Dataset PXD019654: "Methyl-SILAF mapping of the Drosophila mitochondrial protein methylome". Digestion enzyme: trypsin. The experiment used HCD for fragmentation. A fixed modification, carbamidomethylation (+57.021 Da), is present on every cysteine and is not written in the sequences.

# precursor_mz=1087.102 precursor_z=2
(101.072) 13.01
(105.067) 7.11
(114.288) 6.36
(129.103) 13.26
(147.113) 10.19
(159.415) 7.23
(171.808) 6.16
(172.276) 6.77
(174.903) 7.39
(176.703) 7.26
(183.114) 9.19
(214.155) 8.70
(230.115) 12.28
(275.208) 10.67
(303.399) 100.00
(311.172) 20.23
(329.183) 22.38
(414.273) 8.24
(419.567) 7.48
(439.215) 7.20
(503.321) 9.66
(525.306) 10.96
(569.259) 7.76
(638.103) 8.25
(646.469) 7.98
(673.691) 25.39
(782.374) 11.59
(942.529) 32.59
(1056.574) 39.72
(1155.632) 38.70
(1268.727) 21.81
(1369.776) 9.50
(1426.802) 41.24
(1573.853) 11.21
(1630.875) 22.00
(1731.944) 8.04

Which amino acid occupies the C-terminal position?
Lysine (K)

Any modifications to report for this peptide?
No modification to report.

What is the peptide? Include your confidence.
VTQLTGFGTIVNPNEVEVKK
Confidence in the match: almost certain
Also possible: none found

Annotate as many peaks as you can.
immonium Q (101.072) | y(1)-H2O (129.103) | y(1) (147.113) | b(2)-H2O (183.114) | int TQ (230.115) | y(2) (275.208) | b(3)-H2O (311.172) | b(3) (329.183) | y(4) (503.321) | b(5)-H2O (525.306) | int PNEVE (569.259) | y(8) (942.529) | y(9) (1056.574) | y(10) (1155.632) | y(11) (1268.727) | y(12) (1369.776) | y(13) (1426.802) | y(14) (1573.853) | y(15) (1630.875) | y(16) (1731.944)

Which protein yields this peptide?
Dihydrolipoyl dehydrogenase (Dld, Q9VVL7), residues 143 to 162.

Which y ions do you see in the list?
y1, y2, y4, y8, y9, y10, y11, y12, y13, y14, y15 and y16.

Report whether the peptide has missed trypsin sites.
n = 1; after K19.

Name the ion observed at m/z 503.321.
m/z 503.321 is y(4): the last 4 residues (EVKK), charge 1+.